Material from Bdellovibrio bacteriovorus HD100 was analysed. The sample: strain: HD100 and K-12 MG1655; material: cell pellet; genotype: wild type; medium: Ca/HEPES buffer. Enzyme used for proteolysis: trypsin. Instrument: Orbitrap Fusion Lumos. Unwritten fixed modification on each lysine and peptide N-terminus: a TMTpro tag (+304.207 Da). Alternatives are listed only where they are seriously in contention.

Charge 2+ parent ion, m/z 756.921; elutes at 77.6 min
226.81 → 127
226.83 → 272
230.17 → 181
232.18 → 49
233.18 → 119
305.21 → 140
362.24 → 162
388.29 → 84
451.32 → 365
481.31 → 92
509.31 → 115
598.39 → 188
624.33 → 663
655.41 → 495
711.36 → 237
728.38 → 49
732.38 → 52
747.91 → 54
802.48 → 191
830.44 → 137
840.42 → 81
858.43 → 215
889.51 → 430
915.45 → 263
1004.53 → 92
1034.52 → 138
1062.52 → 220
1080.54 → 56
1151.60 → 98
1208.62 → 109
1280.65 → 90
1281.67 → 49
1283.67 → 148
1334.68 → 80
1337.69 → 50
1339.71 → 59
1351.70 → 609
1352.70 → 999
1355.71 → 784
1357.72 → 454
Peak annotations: 451.32 y1; 598.39 y2; 655.41 y3; 802.48 y4; 889.51 y5; 1004.53 y6; 1151.60 y7; 362.24 b1; 509.31 b2; 624.33 b3; 711.36 b4; 858.43 b5; 915.45 b6; 1062.52 b7; 840.42 b5-H2O; 481.31 a2; 830.44 a5; 1034.52 a7; 747.91 precursor-H2O²⁺; 305.21 whole tag
Best match: GFDSFGFK - high
Elemental formula: C60[13C]14H107N11[15N]4O18; Matched intensity: 50%; Organism: Bdellovibrio bacteriovorus; Precursor neutral mass: 1511.827 Da